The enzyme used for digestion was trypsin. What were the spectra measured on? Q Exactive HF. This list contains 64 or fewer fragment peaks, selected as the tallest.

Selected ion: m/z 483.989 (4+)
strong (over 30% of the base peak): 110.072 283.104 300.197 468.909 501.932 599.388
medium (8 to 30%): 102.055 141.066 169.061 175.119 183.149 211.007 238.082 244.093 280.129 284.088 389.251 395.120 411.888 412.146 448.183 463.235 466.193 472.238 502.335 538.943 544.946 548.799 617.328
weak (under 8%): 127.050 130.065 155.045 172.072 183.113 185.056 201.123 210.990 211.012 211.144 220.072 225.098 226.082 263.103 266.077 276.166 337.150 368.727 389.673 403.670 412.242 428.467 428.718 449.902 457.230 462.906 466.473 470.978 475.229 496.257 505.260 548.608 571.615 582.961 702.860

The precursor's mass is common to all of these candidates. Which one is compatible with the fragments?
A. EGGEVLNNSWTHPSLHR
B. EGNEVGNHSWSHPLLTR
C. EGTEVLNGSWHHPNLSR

Which one? B, EGNEVGNHSWSHPLLTR. A count of matched b and y ions gives 3 for A, 17 for B and 2 for C.

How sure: 0.99
Peak identities:
175.12 y1
276.17 y2
389.25 y3
502.34 y4
599.39 y5
300.20 y5^2
368.73 y6^2
412.24 y7^2
548.80 y9^2
617.33 y10^2
411.89 y10^3
449.90 y11^3
702.86 y12^2
468.91 y12^3
501.93 y13^3
544.95 y14^3
582.96 y15^3
169.06 b2-H2O
283.10 b3-H2O
284.09 b3-NH3
412.15 b4-H2O
102.06 a1
172.07 int. GN
183.15 int. PL-CO
211.14 int. PL
225.10 int. HS
226.08 int. NE-H2O
244.09 int. NE
110.07 H immonium